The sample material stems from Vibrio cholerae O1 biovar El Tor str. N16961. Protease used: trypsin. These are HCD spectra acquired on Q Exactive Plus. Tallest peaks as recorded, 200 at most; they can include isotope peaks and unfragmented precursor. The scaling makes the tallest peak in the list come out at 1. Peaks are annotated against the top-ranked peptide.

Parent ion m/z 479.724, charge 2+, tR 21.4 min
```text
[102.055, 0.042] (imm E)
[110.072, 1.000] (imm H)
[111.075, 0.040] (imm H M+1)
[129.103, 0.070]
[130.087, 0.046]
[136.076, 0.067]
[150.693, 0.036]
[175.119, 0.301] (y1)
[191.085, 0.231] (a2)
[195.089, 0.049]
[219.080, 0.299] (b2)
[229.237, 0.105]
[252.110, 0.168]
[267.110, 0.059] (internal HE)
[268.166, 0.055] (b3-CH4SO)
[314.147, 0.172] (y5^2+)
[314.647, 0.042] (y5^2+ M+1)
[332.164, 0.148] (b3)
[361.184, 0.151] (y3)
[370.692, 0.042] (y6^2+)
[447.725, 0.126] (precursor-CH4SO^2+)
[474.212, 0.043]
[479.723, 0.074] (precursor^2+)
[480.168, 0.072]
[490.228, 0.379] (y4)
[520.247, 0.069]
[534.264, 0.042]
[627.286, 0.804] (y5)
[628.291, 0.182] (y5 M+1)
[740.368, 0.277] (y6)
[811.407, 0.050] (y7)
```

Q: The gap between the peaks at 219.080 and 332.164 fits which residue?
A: Observed 113.084, residue mass 113.084, matched to leucine or isoleucine (L/I).

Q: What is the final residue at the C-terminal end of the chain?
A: That is arginine (R).

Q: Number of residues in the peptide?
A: Number of residues: 8.

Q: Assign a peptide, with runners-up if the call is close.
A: M(+15.99)AIHEADR
P(correct): 99%
Could also be: none found

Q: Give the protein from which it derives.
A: Transcriptional regulator, TetR family (VC_1408, Q9KS52), residues 106 to 113.

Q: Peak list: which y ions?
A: y1, y3, y4, y5, y6 and y7.

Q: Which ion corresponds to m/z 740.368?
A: m/z 740.368 is identified as y6, representing the last 6 residues (IHEADR), charge 1+.